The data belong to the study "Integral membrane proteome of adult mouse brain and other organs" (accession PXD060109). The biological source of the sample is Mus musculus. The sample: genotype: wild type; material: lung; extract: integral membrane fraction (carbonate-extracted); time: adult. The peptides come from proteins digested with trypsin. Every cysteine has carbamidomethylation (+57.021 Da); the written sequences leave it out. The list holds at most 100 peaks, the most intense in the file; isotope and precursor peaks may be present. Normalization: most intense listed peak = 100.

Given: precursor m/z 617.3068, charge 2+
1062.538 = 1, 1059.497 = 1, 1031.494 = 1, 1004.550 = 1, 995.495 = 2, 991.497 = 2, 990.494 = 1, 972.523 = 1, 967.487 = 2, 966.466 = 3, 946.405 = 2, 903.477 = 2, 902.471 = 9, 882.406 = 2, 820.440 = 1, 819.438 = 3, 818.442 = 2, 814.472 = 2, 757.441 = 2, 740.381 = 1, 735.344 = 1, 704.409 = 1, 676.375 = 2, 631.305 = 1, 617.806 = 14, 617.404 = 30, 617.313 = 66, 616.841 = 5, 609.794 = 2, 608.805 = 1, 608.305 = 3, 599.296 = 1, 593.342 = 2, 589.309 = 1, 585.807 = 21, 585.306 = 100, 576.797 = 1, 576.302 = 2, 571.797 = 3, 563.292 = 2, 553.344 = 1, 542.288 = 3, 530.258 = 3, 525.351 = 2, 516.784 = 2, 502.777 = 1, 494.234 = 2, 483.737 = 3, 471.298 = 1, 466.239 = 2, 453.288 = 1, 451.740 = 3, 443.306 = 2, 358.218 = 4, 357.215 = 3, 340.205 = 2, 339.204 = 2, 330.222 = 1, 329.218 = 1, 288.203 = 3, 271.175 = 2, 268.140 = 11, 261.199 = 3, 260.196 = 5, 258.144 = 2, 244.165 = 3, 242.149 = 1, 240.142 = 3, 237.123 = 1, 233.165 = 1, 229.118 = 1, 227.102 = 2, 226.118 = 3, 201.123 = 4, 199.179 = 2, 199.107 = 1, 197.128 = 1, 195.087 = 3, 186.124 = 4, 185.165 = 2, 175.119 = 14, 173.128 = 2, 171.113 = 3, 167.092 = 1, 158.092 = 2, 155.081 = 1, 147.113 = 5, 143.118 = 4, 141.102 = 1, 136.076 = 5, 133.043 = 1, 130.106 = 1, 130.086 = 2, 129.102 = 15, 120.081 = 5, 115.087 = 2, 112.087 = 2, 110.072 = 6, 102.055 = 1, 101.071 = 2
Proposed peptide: (pyro)-QRPEM(ox)GTFLR
Confidence: very strong
Molecular formula: C53H84N16O16S
Theoretical neutral mass: 1232.5972 Da
Precursor mass error: +1.5 ppm
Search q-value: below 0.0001
Protein match: Transmembrane protein 245 (Tmem245, B1AZA5)
Fragment assignments: 101.071 is Q immonium, 102.055 is E immonium, 112.087 is R-NH3 immonium, 120.081 is F immonium, 158.092 is y1-NH3, 175.119 is y1, 240.142 is a2, 268.140 is b2, 271.175 is y2-NH3, 288.203 is y2, 451.740 is y8-CH4SO^2+, 466.239 is a4, 483.737 is y8^2+, 494.234 is b4, 530.258 is b9^2+, 576.302 is y5-NH3, 585.306 is prec-CH4SO^2+, 585.807 is prec-CH4SO^2+ M+1, 593.342 is y5, 608.305 is prec-H2O^2+, 608.805 is prec-H2O^2+ M+1, 676.375 is y6-CH4SO, 735.344 is b7-CH4SO, 740.381 is y6, 882.406 is b8-CH4SO, 902.471 is y8-CH4SO, 903.477 is y8-CH4SO M+1, 946.405 is b8, 966.466 is y8, 995.495 is b9-CH4SO, 1031.494 is a9, 1059.497 is b9